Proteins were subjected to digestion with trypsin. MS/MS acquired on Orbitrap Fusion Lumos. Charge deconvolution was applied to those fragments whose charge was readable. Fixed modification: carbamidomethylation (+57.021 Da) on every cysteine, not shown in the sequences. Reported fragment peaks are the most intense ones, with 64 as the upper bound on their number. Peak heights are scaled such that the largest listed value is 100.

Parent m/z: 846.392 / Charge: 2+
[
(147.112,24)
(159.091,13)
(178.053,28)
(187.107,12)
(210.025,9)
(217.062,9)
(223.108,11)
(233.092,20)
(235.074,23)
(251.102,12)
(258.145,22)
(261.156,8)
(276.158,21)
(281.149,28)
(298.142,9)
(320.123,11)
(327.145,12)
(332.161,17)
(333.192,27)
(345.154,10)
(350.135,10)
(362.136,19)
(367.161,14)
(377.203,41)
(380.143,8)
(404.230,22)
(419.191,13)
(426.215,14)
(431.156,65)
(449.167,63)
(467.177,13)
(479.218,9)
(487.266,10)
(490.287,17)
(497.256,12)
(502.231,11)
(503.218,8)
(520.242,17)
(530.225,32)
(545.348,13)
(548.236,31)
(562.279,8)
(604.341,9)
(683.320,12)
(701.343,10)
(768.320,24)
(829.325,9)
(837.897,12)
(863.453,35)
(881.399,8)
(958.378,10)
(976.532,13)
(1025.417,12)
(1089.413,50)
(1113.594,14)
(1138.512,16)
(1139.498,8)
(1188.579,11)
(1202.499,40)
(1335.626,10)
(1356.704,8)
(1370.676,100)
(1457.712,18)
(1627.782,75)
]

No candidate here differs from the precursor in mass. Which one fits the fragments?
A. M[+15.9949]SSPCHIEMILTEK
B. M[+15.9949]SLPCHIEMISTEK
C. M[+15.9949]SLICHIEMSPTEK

Candidate A, M[+15.9949]SSPCHIEMILTEK. How many b and y ions does each candidate match? 14 for A, 5 for B and 5 for C.

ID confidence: 0.99
Fragment ions:
m/z 1370.676: y11
m/z 1089.413: b9
m/z 377.203: y3
m/z 1202.499: b10
m/z 863.453: y7
m/z 147.112: y1
m/z 768.320: internal PCHIEM
m/z 235.074: b2
m/z 258.145: y2-H2O
m/z 276.158: y2
m/z 1457.712: y12
m/z 490.287: y4
m/z 1113.594: y9
m/z 976.532: y8
m/z 1025.417: b9-CH4SO
m/z 958.378: b8
m/z 217.062: b2-H2O
m/z 829.325: b7